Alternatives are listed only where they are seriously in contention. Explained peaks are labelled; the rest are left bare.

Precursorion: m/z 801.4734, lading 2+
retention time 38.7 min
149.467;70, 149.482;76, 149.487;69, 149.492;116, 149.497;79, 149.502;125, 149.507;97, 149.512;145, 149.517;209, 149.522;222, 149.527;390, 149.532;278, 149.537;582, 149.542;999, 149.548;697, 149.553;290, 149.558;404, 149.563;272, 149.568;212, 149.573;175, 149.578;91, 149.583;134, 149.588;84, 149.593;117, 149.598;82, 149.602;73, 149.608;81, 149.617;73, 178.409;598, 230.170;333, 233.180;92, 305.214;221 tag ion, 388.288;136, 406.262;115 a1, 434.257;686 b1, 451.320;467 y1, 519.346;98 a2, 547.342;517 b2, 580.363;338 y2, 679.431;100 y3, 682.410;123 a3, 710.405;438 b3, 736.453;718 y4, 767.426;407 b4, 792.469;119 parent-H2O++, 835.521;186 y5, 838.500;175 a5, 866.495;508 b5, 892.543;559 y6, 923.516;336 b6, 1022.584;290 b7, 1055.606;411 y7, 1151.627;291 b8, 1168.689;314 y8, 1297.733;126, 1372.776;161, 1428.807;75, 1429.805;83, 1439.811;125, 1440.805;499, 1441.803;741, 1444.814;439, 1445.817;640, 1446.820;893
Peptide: [TMTpro]-ELYGVGVEK[TMTpro] (99%)
Modified residues: a TMTpro tag on the N-terminus and a TMTpro tag on K9
Chemical formula: C61[13C]14H122N12[15N]4O21
Calculated mass: 1600.9322 Da
Precursor mass error: +0.1 ppm
Bond coverage: 8 of 8
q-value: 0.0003
Protein: Replication factor C subunit 3 (RFC3, P40938)
Location: 58-66
Taxon: Homo sapiens
Order taken from the database: none

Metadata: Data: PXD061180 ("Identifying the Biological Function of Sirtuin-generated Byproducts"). The sample was prepared from Homo sapiens. Conditions of this sample: strain: HCT116; material: cell lysate; extract: soluble fraction after 48-58 °C heat gradient; multiplexed treatments: water control, O-acetyl-ADP-ribose, ADP-ribose, nicotinamide, NAD, AMP (1 mM each). Enzyme used for proteolysis: trypsin. Run on Orbitrap Fusion Lumos, fragmented with HCD.